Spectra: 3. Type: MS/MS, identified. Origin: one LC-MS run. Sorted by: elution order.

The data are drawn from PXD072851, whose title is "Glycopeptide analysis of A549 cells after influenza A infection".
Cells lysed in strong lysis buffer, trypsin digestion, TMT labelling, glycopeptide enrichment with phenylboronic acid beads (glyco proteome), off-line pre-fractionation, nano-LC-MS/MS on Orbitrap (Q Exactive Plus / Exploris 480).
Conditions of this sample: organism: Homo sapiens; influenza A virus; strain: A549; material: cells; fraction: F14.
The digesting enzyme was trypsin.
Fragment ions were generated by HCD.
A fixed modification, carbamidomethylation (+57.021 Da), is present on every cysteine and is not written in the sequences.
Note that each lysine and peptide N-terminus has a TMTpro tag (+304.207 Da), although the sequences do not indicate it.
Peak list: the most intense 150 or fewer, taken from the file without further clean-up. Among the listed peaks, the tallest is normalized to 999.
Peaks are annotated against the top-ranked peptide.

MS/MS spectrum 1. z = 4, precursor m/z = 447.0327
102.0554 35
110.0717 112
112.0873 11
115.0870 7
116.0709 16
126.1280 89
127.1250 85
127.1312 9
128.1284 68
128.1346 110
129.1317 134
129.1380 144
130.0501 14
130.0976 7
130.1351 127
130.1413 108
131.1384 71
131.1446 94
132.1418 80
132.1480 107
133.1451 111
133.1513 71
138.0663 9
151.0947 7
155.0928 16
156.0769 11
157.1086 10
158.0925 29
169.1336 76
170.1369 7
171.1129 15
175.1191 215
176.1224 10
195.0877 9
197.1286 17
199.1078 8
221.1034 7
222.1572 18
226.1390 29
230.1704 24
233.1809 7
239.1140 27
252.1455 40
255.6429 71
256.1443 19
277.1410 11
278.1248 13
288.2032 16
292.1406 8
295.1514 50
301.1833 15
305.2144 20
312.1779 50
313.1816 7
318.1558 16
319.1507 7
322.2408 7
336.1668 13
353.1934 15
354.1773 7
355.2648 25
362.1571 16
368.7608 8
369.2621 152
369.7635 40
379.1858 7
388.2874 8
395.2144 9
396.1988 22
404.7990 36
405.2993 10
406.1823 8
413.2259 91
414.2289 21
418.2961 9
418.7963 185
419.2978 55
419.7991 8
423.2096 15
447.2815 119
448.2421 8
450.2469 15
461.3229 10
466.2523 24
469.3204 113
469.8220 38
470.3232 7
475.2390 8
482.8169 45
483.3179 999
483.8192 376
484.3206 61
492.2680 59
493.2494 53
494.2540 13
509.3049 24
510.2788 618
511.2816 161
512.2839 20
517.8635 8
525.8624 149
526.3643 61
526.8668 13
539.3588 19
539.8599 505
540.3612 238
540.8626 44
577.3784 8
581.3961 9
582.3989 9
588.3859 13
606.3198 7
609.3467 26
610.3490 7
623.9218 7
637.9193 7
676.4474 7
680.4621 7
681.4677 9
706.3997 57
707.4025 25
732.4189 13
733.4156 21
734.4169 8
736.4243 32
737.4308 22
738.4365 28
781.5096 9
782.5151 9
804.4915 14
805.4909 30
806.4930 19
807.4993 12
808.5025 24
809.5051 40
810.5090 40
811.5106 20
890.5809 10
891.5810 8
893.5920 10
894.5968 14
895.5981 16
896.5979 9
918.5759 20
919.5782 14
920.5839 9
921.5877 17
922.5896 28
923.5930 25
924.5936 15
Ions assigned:
102.06  immonium E
110.07  immonium H
112.09  immonium R-NH3
126.13  tag reporter
127.13  tag reporter
127.13  tag reporter
128.13  tag reporter
128.13  tag reporter
129.13  tag reporter
129.14  tag reporter
130.14  tag reporter
130.14  tag reporter
131.14  tag reporter
131.14  tag reporter
132.14  tag reporter
132.15  tag reporter
133.15  tag reporter
133.15  tag reporter
157.11  y(1)-H2O+
158.09  y(1)-NH3+
169.13  int. PV-CO
170.14  int. PV-CO isotope
171.11  int. PT-CO
175.12  y(1)+
176.12  y(1)+ isotope
197.13  int. PV
199.11  int. PT
221.10  int. TH-H2O
239.11  int. TH
255.64  y(4)++
256.14  y(4)++ isotope
295.15  y(2)-NH3+
305.21  whole tag
312.18  y(2)+
313.18  y(2)+ isotope
318.16  int. PTH-H2O
336.17  int. PTH
369.26  b(1)++
369.76  b(1)++ isotope
395.21  y(3)-H2O+
396.20  y(3)-NH3+
413.23  y(3)+
414.23  y(3)+ isotope
418.80  b(2)++
419.30  b(2)++ isotope
419.80  b(2)++ 2nd isotope
466.25  y(8)-NH3++
483.32  b(3)++
483.82  b(3)++ isotope
484.32  b(3)++ 2nd isotope
492.27  y(4)-H2O+
493.25  y(4)-NH3+
494.25  y(4)-NH3+ isotope
510.28  y(4)+
511.28  y(4)+ isotope
512.28  y(4)+ 2nd isotope
539.86  b(4)++
540.36  b(4)++ isotope
540.86  b(4)++ 2nd isotope
588.39  b(5)++
609.35  y(5)+
610.35  y(5)+ isotope
637.92  b(6)++
706.40  y(6)+
707.40  y(6)+ isotope
Sequence: KVELPVPTHR isolated at M+1
Match probability: 99%
Matched intensity: 78%
Bond coverage: 9 of 9
Measured neutral mass: 1784.102 Da (M+1 peak)

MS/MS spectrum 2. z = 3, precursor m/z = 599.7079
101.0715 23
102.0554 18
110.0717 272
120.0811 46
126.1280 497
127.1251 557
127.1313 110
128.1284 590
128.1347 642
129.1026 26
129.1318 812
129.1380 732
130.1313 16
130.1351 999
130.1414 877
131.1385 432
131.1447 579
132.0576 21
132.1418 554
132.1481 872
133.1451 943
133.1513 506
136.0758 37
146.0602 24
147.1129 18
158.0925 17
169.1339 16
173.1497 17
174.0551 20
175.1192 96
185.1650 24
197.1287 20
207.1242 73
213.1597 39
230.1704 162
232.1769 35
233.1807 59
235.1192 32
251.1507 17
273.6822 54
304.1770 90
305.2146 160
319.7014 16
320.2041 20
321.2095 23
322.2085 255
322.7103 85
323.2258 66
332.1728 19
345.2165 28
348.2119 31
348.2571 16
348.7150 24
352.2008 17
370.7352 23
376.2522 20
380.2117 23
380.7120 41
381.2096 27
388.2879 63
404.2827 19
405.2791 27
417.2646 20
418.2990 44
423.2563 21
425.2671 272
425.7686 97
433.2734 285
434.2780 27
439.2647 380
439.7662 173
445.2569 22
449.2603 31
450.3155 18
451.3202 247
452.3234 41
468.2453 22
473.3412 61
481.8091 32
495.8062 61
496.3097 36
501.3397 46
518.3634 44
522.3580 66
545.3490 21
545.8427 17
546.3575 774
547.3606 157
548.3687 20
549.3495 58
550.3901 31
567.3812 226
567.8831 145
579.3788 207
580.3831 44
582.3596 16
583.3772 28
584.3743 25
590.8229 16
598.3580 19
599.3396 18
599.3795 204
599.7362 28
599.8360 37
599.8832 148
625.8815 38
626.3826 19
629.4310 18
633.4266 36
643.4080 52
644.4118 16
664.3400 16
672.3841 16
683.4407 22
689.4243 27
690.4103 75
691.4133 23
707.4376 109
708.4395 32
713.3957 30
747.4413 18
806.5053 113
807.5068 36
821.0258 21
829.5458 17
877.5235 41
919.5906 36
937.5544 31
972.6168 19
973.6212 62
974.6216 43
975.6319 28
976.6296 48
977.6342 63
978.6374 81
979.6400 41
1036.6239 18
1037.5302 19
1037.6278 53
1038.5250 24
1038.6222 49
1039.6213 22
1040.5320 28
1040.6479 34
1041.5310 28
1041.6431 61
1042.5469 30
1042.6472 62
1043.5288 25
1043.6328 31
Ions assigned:
101.07  immonium Q
110.07  immonium H
126.13  tag reporter
127.13  tag reporter
127.13  tag reporter
128.13  tag reporter
128.13  tag reporter
129.13  tag reporter
129.14  tag reporter
130.13  tag reporter
130.14  tag reporter
130.14  tag reporter
131.14  tag reporter
131.14  tag reporter
132.14  tag reporter
132.15  tag reporter
133.15  tag reporter
133.15  tag reporter
185.17  int. LV-CO
207.12  int. PH-CO
213.16  int. LV
235.12  int. PH
251.15  int. HL
305.21  whole tag
332.17  int. PPH
405.28  a(1)+
433.27  b(1)+
434.28  b(1)+ isotope
439.26  b(5)++
439.77  b(5)++ isotope
445.26  int. LPPH
451.32  y(1)+
452.32  y(1)+ isotope
495.81  b(6)++
496.31  b(6)++ isotope
518.36  a(2)+
522.36  y(2)+
546.36  b(2)+
547.36  b(2)+ isotope
548.37  b(2)+ 2nd isotope
579.38  y(3)+
580.38  y(3)+ isotope
625.88  y(9)++
626.38  y(9)++ isotope
643.41  b(3)+
644.41  b(3)+ isotope
672.38  int. PPHLVQ
689.42  y(4)-H2O+
690.41  y(4)-NH3+
691.41  y(4)-NH3+ isotope
707.44  y(4)+
708.44  y(4)+ isotope
806.51  y(5)+
807.51  y(5)+ isotope
877.52  b(5)+
919.59  y(6)+
Sequence: QLPPHLVQGAK isolated at M+1
Match probability: 99%
Matched intensity: 76%
Bond coverage: 9 of 10
Measured neutral mass: 1796.102 Da (M+1 peak)

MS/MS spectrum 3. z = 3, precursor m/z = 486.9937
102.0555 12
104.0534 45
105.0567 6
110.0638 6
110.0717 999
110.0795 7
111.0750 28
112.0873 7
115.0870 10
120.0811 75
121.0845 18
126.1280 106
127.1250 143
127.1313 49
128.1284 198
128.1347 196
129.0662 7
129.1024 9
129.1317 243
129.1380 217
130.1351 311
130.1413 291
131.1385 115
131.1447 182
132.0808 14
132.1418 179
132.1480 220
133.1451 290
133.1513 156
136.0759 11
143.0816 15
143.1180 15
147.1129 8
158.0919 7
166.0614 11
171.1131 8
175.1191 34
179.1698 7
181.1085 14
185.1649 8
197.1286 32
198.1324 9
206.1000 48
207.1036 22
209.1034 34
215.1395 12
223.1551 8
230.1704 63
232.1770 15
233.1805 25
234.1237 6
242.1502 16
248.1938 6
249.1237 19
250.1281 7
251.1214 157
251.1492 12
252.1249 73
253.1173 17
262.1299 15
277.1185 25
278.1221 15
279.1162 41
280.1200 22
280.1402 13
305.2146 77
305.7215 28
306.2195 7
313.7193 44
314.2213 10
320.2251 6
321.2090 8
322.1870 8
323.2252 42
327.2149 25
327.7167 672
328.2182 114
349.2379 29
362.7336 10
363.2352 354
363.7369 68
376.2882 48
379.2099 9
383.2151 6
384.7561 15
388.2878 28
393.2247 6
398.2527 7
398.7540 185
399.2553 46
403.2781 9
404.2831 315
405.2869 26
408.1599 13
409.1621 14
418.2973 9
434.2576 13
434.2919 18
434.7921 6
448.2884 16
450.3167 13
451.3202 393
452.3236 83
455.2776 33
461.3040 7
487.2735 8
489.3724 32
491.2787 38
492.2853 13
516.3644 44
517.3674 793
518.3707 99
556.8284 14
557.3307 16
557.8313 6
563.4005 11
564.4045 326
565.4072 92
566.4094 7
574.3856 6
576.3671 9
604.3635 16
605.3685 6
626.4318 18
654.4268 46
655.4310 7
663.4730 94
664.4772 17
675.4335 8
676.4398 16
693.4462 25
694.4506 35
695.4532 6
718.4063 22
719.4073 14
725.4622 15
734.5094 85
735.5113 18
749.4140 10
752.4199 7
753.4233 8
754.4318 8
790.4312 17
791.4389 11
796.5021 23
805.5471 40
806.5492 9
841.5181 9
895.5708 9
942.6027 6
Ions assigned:
110.07  immonium H
111.08  immonium H isotope
115.09  int. AA-CO
126.13  tag reporter
127.13  tag reporter
127.13  tag reporter
128.13  tag reporter
128.13  tag reporter
129.13  tag reporter
129.14  tag reporter
130.14  tag reporter
130.14  tag reporter
131.14  tag reporter
131.14  tag reporter
132.14  tag reporter
132.15  tag reporter
133.15  tag reporter
133.15  tag reporter
143.08  int. AA
143.12  int. AV-CO
171.11  int. AV
181.11  int. HA-CO
209.10  int. HA
223.16  int. IH-CO
242.15  int. AAV
251.15  int. IH
280.14  int. HAA
305.21  whole tag
306.22  whole tag isotope
322.19  int. IHA
327.72  b(3)++
328.22  b(3)++ isotope
363.24  b(4)++
363.74  b(4)++ isotope
376.29  a(1)+
379.21  int. HAAV
393.22  int. IHAA
398.75  b(5)++
399.26  b(5)++ isotope
403.28  y(5)++
404.28  b(1)+
405.29  b(1)+ isotope
434.29  y(1)-NH3+
448.29  b(6)++
451.32  y(1)+
452.32  y(1)+ isotope
489.37  a(2)+
517.37  b(2)+
518.37  b(2)+ isotope
564.40  y(2)+
565.41  y(2)+ isotope
566.41  y(2)+ 2nd isotope
626.43  a(3)+
654.43  b(3)+
655.43  b(3)+ isotope
663.47  y(3)+
664.48  y(3)+ isotope
725.46  b(4)+
734.51  y(4)+
735.51  y(4)+ isotope
796.50  b(5)+
805.55  y(5)+
806.55  y(5)+ isotope
895.57  b(6)+
942.60  y(6)+
Sequence: VIHAAVLK
Match probability: 99%
Matched intensity: 83%
Bond coverage: 7 of 7
Measured neutral mass: 1457.959 Da